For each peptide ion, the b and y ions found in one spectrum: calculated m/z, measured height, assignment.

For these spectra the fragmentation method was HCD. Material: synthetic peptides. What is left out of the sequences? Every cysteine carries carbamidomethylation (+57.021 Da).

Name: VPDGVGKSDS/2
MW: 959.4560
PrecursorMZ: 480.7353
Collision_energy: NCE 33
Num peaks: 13
106.050 10 y1
197.128 40 b2
221.077 10 y2
312.155 20 b3
369.177 40 b4
428.214 20 b9^2
431.201 999 y9^2
436.204 20 y4
493.225 130 y5
592.294 20 y6
649.315 160 y7
764.342 200 y8
861.395 100 y9

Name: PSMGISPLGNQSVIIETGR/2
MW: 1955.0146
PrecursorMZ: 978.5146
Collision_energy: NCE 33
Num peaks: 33
175.119 30 y1
185.092 150 b2
232.140 50 y2
316.133 80 b3
333.188 190 y3
373.154 480 b4
462.231 240 y4
486.238 190 b5
573.270 190 b6
575.315 250 y5
670.323 40 b7
688.399 220 y6
692.383 260 y13^2
735.899 120 y14^2
783.407 50 b8
787.467 70 y7
792.441 10 y15^2
840.428 20 b9
874.499 180 y8
886.472 20 y17^2
954.471 20 b10
1002.558 120 y9
1082.530 20 b11
1116.601 120 y10
1173.622 400 y11
1268.630 20 b13
1286.706 100 y12
1381.714 20 b14
1383.759 999 y13
1470.791 609 y14
1583.875 40 y15
1640.897 70 y16
1771.937 10 y17

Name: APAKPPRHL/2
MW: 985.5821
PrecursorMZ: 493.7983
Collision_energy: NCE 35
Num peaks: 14
169.097 210 b2
240.134 90 b3
269.161 20 y2
310.187 50 y5^2
368.229 40 b4
374.235 50 y6^2
425.262 30 y3
428.251 20 b8^2
458.280 140 y8^2
522.315 80 y4
619.367 999 y5
747.462 110 y6
818.500 210 y7
915.552 30 y8

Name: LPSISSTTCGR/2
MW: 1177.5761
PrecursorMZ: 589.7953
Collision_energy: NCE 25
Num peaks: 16
175.119 10 y1
211.144 110 b2
298.176 150 b3
392.171 20 y3
411.260 80 b4
441.211 20 y8^2
484.727 20 y9^2
493.219 50 y4
498.292 50 b5
533.253 999 y10^2
594.266 70 y5
681.298 160 y6
768.331 490 y7
881.415 120 y8
968.447 350 y9
1065.499 50 y10